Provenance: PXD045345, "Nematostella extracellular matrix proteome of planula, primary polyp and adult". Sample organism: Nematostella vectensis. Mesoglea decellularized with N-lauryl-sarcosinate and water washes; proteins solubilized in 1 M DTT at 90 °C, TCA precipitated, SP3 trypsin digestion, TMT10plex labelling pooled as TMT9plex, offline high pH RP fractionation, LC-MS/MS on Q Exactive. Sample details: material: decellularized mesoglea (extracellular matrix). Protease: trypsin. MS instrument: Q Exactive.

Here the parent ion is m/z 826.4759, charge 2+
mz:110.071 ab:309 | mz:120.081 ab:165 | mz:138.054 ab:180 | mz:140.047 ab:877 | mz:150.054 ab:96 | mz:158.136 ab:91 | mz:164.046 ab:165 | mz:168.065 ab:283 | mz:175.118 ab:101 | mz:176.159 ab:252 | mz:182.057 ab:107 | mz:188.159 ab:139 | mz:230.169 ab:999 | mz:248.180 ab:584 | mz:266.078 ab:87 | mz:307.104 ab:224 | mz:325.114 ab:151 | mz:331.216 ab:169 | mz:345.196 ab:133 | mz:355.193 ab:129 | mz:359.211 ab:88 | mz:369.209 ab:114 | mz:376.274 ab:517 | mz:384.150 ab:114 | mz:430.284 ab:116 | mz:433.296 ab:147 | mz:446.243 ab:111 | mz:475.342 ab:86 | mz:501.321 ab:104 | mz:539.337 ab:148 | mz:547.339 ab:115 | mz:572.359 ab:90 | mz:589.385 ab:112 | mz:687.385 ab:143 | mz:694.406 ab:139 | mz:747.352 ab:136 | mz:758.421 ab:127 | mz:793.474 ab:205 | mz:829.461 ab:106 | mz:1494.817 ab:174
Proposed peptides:
- [TMT6plex]-TVAASDAIFGGGK[TMT6plex] (0.95)
PTMs: a TMT 6/10/11-plex tag on the N-terminus and a TMT 6/10/11-plex tag on K13; Elemental formula: C68[13C]8H124N16[15N]2O22; Theoretical neutral mass: 1650.9347 Da; Backbone bonds with an ion: 8 of 12; Species: Nematostella vectensis; Observed mass: 1650.937 Da; Specificity: one end was not made by the enzyme; Order not fixed by the main ion series: S5-I8
Matched peaks: 376.274 is y1 | 433.296 is y2 | 547.339 is y4 | 694.406 is y5 | 331.216 is b1 | 430.284 is b2 | 501.321 is b3 | 572.359 is b4 | 120.081 is F immonium | 230.169 is whole tag